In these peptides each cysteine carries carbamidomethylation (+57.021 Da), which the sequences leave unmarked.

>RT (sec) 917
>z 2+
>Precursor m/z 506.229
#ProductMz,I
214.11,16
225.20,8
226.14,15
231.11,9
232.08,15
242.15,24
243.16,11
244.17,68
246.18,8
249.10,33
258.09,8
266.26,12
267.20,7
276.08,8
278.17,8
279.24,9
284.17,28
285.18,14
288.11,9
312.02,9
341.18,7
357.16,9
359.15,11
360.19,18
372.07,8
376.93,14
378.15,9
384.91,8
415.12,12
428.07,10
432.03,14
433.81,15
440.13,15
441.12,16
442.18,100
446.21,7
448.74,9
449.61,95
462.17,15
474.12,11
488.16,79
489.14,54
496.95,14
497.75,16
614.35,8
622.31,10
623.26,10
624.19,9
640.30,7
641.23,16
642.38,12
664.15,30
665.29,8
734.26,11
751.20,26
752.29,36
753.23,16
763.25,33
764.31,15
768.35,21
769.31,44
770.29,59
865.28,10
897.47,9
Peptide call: TM(ox)VTESDGR
Estimated confidence: 90%
Alternatives: none close
Modified residues: oxidation on M2; Intensity explained: 12%; Backbone bonds with an ion: 3 of 8; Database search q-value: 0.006
Peak identities:
y2-H2O+	214.11
b2-H2O+	231.11
y2+	232.08
b2+	249.10
y6+	664.15
y7+	763.25
y7+ 13C	764.31

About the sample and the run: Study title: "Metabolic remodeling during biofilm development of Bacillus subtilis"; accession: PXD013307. Sample: Bacillus subtilis subsp. subtilis NCIB 3610 = ATCC 6051 = DSM 10. The sample: strain: NCIB 3610; material: pellicle biofilm cells; time: 28 h. Protein digestion was performed with trypsin. The method of fragmentation was HCD. Low-resolution MS/MS; allow 0.5 m/z on fragment masses.